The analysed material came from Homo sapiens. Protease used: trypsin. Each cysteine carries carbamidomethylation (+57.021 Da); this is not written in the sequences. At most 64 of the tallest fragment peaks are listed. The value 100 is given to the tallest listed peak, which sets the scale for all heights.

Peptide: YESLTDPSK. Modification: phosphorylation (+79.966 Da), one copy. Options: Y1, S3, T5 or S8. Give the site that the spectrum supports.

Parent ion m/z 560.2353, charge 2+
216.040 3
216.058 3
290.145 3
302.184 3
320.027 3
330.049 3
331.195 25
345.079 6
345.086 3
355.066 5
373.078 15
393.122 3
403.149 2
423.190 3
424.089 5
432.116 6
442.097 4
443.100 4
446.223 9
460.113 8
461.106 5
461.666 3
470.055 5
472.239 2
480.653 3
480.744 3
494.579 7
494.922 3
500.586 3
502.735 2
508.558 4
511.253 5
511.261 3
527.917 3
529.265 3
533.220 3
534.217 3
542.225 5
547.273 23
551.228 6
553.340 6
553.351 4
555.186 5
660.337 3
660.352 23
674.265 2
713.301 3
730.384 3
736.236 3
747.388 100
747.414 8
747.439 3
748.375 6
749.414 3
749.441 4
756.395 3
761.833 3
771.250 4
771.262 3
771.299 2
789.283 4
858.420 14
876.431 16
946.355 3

The modification is located at Y1, i.e. Y(+79.97)ESLTDPSK. When tested against b2 at 373.078, y7 at 747.388 and y8 at 876.431, the placement at Y1 holds and the placement at S3 does not. Supporting ion data: y5 at 547.273, y6 at 660.352 and y7 at 747.388. Fit: Y1, not T5. The fragment evidence, y3 at 331.195, y5 at 547.273 and y7 at 747.388, agrees with Y1 but not with S8.

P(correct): 0.99
Peak assignments: {"y7": 747.388, "y3": 331.195, "y5": 547.273, "y6": 660.352, "y8": 876.431, "b2": 373.078, "y8-H2O": 858.420, "y4": 446.223, "b3": 460.113, "a3": 432.116, "precursor-H2O²⁺": 551.228, "precursor-H3PO4²⁺": 511.253, "b2-H2O": 355.066, "b4-H2O": 555.186, "b6": 789.283, "b3-H2O": 442.097, "a1": 216.040, "b6-H2O": 771.262, "y5-H2O": 529.265, "a2": 345.086}